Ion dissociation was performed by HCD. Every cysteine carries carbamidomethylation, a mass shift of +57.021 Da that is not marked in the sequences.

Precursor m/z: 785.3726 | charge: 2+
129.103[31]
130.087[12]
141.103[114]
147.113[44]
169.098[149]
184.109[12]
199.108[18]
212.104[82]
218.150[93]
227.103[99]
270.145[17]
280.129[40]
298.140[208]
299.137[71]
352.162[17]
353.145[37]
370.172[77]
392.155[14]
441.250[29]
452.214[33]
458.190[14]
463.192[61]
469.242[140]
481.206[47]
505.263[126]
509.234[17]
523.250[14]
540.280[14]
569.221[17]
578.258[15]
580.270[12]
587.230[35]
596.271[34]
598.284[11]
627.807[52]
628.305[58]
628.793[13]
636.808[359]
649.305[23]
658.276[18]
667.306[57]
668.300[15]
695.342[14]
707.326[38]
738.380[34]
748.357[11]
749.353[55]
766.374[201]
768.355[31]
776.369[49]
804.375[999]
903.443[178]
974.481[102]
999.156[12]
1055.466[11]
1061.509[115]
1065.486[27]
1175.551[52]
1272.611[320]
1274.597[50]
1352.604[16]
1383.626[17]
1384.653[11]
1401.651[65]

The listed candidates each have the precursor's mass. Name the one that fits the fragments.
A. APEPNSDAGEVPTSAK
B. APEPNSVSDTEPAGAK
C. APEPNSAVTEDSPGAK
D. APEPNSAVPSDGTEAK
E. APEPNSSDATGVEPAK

Select D (APEPNSAVPSDGTEAK). Matched b and y ions: 13 for A, 14 for B, 17 for C, 20 for D and 13 for E.

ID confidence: firm
Ions assigned: y1+ = 147.11, y2+ = 218.15, y5+ = 505.26, y7+ = 707.33, y8+ = 804.38, y9+ = 903.44, y10+ = 974.48, y11+ = 1061.51, y12+ = 1175.55, y13+ = 1272.61, y13++ = 636.81, y14+ = 1401.65, b2+ = 169.10, b3+ = 298.14, b5+ = 509.23, b6+ = 596.27, b7+ = 667.31, b8+ = 766.37, b11+ = 1065.49, b14+ = 1352.60, y1-H2O+ = 129.10, y1-NH3+ = 130.09, y13-H2O++ = 627.81, b3-H2O+ = 280.13, b6-H2O+ = 578.26, b8-H2O+ = 748.36, b8-NH3+ = 749.35, a2+ = 141.10, a3+ = 270.15, a8+ = 738.38, precursor-H2O++ = 776.37, int PN-CO = 184.11, int PE-CO = 199.11, int PN = 212.10, int PE = 227.10, int PNS = 299.14, int PNSA = 370.17, int PSDGT = 458.19, int PNSAV = 469.24, int PSDGTE = 587.23, y13-H2O++ isotope = 628.31